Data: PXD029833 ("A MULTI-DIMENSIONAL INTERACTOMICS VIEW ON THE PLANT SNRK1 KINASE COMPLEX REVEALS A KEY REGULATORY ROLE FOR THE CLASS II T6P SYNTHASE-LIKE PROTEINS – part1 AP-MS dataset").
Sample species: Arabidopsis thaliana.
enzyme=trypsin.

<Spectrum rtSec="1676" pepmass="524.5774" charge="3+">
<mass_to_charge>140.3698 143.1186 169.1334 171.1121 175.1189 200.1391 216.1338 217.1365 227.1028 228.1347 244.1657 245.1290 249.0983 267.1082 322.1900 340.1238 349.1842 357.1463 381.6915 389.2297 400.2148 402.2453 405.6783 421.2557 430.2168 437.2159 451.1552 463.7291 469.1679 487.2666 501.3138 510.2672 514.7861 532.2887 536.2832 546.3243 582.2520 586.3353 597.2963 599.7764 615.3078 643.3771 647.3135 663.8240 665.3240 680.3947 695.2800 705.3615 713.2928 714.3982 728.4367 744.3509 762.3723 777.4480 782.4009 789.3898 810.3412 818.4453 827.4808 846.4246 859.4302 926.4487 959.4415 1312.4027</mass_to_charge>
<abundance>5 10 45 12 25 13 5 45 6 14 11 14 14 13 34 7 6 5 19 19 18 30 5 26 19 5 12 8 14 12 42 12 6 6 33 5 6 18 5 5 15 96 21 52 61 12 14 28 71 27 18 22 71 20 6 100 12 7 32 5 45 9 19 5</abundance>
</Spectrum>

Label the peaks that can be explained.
{"y1": 175.1189, "y2": 322.1900, "y3": 421.2557, "y4": 536.2832, "y5": 665.3240, "y6": 762.3723, "y6^2": 381.6915, "y7": 859.4302, "y7^2": 430.2168, "y10^2": 599.7764, "b2": 245.1290, "b6": 713.2928, "b6^2": 357.1463, "b7": 810.3412, "b7^2": 405.6783, "y5-H2O": 647.3135, "b6-H2O": 695.2800, "a2": 217.1365, "int(HSD)": 340.1238, "int(EHSD)": 469.1679}

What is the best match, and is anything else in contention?
MIEHSDPPEDVFR, 99%

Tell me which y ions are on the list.
y1, y2, y3, y4, y5, y6, y7 and y10.

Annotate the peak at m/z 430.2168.
The peak at m/z 430.2168 is the ion y7^2, which here means the last 7 residues (PPEDVFR), charge 2+.